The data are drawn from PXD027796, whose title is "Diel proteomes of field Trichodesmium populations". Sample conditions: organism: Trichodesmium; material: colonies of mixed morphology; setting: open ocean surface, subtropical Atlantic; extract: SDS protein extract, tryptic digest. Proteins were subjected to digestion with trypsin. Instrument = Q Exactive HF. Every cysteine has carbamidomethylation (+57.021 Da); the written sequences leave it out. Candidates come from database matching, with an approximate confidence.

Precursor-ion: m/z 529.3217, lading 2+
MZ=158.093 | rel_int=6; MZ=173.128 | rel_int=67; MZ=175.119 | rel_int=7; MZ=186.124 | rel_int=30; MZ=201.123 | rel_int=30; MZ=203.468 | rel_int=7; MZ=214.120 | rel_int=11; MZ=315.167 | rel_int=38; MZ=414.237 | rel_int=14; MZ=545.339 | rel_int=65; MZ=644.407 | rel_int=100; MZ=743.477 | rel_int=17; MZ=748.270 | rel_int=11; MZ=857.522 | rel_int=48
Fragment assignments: 644.407 y6, 173.128 a2, 545.339 y5, 857.522 y8, 315.167 b3, 201.123 b2, 186.124 int(NV-CO), 743.477 y7, 414.237 b4, 214.120 int(NV), 175.119 y1, 158.093 y1-NH3
Leading candidate: SLNVVTLVGR
Certainty: confident, 99%
Next best: none
Modified residues: none
Molecular formula: C46H84N14O14
Monoisotopic mass: 1056.6291 Da
Precursor error: -0.3 ppm
Bonds covered: 5 of 9
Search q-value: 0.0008
Observed mass: 1056.629 Da